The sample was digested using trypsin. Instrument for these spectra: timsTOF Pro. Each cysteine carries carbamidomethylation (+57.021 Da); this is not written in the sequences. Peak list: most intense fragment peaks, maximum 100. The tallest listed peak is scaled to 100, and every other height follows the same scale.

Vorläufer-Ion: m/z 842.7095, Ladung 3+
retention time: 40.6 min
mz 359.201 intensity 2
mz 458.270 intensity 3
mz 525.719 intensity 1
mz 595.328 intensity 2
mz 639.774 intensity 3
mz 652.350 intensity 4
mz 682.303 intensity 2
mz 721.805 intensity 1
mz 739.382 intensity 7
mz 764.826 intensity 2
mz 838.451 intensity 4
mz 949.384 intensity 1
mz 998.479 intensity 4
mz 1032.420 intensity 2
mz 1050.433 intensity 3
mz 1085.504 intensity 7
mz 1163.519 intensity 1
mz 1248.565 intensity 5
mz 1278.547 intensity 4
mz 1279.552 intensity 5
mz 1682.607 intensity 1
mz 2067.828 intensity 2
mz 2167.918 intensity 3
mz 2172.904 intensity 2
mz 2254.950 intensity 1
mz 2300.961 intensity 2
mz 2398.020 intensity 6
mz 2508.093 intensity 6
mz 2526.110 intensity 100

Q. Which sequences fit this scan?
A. KPQYSDDDTLDYSCVSGHVSPR (99%)

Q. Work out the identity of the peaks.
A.
- 359.201: y3
- 458.270: y4
- 525.719: b9^2
- 595.328: y5
- 639.774: b11^2
- 652.350: y6
- 682.303: y12^2
- 739.382: y7
- 764.826: b13^2
- 838.451: y8
- 949.384: b8
- 998.479: y9
- 1032.420: b9-18
- 1050.433: b9
- 1085.504: y10
- 1163.519: b10
- 1248.565: y11
- 1278.547: b11
- 1279.552: b11+i
- 2167.918: b19
- 2172.904: y19
- 2254.950: b20
- 2300.961: y20
- 2398.020: y21
- 2526.110: precursor

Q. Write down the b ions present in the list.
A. b8, b9, b10, b11, b13, b19 and b20.

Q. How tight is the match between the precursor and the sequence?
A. Calc. m/z 842.7116, error -2.5 ppm.